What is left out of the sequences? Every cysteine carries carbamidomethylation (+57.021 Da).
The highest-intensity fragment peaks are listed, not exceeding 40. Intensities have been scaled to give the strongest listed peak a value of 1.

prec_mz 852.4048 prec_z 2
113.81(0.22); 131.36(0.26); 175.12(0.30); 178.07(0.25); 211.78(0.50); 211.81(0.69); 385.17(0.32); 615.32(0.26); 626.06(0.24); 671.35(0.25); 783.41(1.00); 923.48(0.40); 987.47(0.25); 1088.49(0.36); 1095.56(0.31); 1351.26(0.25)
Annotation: 175.12 is y1, 385.17 is b4-H2O, 615.32 is y6, 783.41 is y8, 987.47 is y10, 1095.56 is y12-CH4SO
Plausible peptides:
#1 ATTEAAATGM[+15.9949]PAGSPAQR, 0.90
Molecular formula: C68H114N22O27S
Calculated mass: 1702.7944 Da
Mass error: +0.4 ppm
Explained intensity: 42%
Bond coverage: 4 of 17
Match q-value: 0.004
Measured neutral mass: 1702.795 Da
Residues whose order the peaks leave open: A1-T8, G9-M10, P11-A12, G13-Q17

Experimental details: Taxonomy: Cupriavidus necator H16. Sample conditions: strain: Re2058/pCB113 (derived from H16); material: promoter pull-down eluate from crude protein extract; medium: mineral salts medium with canola oil and urea; treatment: promoter DNA pull-down. Proteins were proteolysed with trypsin. MS used: Q Exactive HF. Processing: isotope clusters collapsed and converted to charge 1; other peaks left as measured.